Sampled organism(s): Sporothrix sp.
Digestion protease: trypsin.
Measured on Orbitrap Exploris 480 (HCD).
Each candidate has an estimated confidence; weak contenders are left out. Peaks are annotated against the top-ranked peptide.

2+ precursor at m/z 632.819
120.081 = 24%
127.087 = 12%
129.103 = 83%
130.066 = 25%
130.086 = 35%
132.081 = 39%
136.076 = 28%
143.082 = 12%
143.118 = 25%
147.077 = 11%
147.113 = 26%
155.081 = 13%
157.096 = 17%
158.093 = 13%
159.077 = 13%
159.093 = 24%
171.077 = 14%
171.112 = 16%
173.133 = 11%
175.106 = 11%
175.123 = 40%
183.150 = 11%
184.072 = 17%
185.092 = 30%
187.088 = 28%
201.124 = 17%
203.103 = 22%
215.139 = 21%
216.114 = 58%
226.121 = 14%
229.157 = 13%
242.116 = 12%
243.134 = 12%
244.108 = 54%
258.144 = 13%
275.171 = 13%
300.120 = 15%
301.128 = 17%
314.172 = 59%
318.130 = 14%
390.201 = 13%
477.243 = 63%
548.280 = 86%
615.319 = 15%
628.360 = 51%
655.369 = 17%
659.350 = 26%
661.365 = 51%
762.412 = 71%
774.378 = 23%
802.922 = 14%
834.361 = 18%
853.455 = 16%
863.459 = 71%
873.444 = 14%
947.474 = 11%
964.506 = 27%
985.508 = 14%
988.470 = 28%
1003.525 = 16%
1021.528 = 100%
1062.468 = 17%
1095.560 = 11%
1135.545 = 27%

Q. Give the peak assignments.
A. y5 at 477.24, y6 +A at 548.28, y7 +L at 661.37, y8 +T at 762.41, y9 +T at 863.46, y10 +T at 964.51, y11 +G at 1021.53, b2 +GW at 244.11, b3 +G at 301.13, y1-NH3 at 158.09, y10-NH3 at 947.47, y11-H2O at 1003.53, a2 at 216.11, imm. W at 159.09

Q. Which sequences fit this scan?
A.
1) GWGTTTLAGSTGR (prob. 99%)

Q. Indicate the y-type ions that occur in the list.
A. y5, y6, y7, y8, y9, y10 and y11.

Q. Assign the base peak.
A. m/z 1021.528 is identified as y11, representing the last 11 residues (GTTTLAGSTGR), charge 1+.

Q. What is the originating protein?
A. Uncharacterized protein (SEUCBS140593_007048, A0ABP0CAA5, Sporothrix eucalyptigena), residues 250 to 262; number of other genes with the same peptide: 1.

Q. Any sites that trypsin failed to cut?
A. No missed cleavages.